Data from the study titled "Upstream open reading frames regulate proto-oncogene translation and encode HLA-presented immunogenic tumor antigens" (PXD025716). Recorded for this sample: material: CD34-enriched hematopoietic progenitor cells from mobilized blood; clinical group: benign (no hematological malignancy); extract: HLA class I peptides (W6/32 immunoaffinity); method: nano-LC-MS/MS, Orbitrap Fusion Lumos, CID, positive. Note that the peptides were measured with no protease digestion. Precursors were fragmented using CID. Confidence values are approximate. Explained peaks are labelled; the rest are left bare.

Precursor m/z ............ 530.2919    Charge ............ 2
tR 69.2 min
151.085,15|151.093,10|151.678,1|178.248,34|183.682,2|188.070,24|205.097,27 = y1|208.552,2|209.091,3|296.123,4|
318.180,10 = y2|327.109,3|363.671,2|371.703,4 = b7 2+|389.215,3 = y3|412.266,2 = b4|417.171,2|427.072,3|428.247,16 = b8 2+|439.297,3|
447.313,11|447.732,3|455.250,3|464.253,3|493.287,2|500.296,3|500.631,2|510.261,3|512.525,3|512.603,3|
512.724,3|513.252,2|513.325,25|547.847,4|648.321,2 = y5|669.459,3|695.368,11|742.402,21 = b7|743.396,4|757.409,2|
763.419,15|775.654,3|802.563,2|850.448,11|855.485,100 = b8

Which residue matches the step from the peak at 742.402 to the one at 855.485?
The difference is 113.083, which corresponds to leucine or isoleucine (L/I), residue mass 113.084.

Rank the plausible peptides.
RAAIMQALW
Posterior probability: 0.99

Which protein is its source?
SWI/SNF-related matrix-associated actin-dependent regulator of chromatin subfamily D member 2 (SMARCD2, Q92925), residues 328 to 336.